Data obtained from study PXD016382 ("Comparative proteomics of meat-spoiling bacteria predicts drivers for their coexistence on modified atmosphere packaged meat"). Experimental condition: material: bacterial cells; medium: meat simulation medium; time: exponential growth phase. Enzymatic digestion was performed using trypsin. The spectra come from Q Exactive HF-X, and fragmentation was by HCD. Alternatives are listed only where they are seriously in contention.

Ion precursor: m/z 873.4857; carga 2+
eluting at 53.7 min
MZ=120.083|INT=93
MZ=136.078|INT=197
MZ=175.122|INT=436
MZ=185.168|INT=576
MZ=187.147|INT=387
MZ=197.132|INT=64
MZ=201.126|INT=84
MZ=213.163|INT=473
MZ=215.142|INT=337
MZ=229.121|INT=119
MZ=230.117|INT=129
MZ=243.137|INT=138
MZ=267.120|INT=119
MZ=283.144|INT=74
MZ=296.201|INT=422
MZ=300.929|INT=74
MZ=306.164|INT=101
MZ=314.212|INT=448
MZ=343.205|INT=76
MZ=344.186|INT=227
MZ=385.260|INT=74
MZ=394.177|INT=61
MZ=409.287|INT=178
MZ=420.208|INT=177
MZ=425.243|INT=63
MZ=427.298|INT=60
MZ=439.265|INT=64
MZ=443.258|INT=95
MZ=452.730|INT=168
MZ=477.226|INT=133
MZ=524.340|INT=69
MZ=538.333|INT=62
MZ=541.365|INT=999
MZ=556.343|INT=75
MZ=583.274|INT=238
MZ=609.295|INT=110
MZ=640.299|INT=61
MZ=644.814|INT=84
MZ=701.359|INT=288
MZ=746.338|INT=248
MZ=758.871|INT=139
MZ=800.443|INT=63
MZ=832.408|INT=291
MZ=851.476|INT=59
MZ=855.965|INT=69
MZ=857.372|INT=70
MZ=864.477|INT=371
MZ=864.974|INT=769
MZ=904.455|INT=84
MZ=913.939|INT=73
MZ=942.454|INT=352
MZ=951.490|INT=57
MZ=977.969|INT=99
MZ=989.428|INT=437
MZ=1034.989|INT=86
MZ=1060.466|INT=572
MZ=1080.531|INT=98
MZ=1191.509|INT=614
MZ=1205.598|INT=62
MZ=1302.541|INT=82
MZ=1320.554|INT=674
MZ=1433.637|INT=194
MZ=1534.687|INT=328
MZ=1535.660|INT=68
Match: QTLLFSATMPDPIRR, probability 60%
Neutral mass: 1744.957 Da
Ion assignments: 120.083 imm(F); 175.122 y1; 230.117 b2; 524.340 y4-NH3; 541.365 y4; 800.443 y14-H2O 2+; 864.477 prec-H2O 2+; 864.974 prec-NH3 2+; 1205.598 b11